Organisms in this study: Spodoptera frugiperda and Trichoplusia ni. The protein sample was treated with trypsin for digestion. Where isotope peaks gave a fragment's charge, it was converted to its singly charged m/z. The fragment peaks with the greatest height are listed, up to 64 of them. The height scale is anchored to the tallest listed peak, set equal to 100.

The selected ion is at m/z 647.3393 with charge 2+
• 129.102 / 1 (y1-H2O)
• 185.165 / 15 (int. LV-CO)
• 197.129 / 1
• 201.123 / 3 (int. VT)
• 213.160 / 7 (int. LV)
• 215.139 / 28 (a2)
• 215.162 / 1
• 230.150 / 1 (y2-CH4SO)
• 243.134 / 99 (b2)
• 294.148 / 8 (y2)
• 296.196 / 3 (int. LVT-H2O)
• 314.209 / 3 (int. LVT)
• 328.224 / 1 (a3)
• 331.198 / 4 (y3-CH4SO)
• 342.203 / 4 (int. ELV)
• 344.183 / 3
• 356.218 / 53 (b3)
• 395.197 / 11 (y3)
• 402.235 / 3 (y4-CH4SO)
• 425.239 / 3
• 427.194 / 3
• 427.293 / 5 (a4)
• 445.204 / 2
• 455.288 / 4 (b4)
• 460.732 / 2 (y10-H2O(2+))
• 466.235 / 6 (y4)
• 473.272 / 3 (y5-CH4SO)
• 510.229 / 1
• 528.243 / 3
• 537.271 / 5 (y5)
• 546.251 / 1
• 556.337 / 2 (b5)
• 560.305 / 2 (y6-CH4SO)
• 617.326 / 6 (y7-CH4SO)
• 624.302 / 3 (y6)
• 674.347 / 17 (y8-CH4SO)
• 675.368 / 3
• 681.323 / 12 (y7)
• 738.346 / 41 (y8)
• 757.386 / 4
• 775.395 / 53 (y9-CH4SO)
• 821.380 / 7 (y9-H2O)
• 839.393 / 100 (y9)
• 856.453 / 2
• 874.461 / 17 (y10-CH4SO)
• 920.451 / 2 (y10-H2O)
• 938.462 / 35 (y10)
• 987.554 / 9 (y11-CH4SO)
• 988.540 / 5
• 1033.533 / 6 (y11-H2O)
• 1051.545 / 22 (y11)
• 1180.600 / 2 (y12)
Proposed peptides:
1. LELVTGGSAATM[Oxidation]K, 99%
Intensity explained: 95%
Bonds covered: 11 of 12
Order not shown by the fragments: M12-K13